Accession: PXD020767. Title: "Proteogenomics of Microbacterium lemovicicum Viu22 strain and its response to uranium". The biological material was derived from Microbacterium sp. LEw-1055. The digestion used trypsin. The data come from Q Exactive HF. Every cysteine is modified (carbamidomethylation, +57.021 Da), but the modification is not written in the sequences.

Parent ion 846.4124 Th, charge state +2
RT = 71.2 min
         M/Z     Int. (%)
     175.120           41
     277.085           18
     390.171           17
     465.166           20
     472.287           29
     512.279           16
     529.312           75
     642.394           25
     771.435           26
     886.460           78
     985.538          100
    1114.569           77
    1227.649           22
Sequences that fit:
1) TSM[Oxidation]ELEVDEIGPSLR, 99%
Mods: oxidation on M3
Monoisotopic mass: 1690.8084 Da
Precursor mass error: +1.1 ppm
Share of listed intensity explained: 100%
Cleavages seen: 9 of 14
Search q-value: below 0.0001
Interpreted peaks:
175.120,y1
277.085,int. M[Oxidation]E
390.171,int. M[Oxidation]EL
465.166,b4
472.287,y4
512.279,y5-17
529.312,y5
642.394,y6
771.435,y7
886.460,y8
985.538,y9
1114.569,y10
1227.649,y11